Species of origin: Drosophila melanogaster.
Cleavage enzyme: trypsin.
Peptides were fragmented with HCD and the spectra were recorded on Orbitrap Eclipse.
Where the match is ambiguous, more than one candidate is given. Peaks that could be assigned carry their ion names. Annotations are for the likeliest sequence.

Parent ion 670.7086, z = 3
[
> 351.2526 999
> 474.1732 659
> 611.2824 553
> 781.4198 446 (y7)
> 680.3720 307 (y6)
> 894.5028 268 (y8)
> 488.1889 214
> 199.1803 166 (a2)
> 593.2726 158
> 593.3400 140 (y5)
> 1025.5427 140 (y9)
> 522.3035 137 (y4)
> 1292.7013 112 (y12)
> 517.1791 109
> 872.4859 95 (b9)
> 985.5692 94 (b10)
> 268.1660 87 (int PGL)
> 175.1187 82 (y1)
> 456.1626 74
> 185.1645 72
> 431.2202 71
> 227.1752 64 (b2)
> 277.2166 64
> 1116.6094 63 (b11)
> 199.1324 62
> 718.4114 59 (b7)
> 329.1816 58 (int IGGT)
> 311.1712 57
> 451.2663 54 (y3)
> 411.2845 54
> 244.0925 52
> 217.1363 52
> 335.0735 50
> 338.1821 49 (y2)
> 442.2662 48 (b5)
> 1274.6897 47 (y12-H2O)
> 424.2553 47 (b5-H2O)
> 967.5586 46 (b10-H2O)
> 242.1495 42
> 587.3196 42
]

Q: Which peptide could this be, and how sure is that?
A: IIGGTIYPGLMLTSAALYR
ID confidence: near certain, 99%
Next best: nothing close

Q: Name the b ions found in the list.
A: b2, b5, b7, b9, b10 and b11.

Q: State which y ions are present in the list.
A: y1, y2, y3, y4, y5, y6, y7, y8, y9 and y12.

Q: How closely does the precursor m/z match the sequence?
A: theoretical_mz=670.7079; error=+1.0 ppm.